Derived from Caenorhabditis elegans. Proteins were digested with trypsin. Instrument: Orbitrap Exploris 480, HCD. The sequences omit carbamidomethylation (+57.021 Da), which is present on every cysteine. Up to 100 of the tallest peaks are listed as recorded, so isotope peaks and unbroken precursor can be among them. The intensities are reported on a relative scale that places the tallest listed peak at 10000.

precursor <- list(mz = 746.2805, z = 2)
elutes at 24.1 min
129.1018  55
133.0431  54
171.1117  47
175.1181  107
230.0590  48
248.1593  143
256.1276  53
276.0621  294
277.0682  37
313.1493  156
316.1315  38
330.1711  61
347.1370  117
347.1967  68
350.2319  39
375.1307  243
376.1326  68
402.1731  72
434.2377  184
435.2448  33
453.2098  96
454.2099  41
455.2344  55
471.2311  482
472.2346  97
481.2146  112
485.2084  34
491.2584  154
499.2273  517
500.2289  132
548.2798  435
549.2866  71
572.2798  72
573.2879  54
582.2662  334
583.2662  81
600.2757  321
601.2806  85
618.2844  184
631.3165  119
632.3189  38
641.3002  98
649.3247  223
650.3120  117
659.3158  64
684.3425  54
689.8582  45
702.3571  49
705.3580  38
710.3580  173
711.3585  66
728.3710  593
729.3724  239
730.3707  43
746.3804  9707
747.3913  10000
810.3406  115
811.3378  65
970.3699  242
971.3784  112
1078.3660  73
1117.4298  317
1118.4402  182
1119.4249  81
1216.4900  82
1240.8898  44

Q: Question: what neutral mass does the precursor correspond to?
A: 1490.546 Da. Working: subtract the proton mass 1.00728 from the m/z, then multiply by 2.

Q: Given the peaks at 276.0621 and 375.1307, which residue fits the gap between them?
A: Here the gap is 99.0686, a match for valine (V) with its residue mass of 99.0684.

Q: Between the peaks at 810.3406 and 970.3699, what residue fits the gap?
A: Difference 160.0293, in line with cysteine (C) with carbamidomethylation (residue mass 160.0306).

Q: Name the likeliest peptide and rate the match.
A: CDVFCCSETASR
Conf.: 90%

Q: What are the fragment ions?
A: 175.12: y1+; 434.24: y4+; 650.31: y6+; 810.34: y7+; 970.37: y8+; 1117.43: y9+; 1216.49: y10+; 276.06: b2+; 375.13: b3+; 133.04: a1+; 347.14: a3+; 277.07: b2+ isotope; 376.13: b3+ isotope; 435.24: y4+ isotope; 811.34: y7+ isotope; 971.38: y8+ isotope; 1118.44: y9+ isotope

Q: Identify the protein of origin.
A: Delta-like protein (dsl-3, Q95Y10), residues 130 to 141.

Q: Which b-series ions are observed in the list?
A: b2 and b3.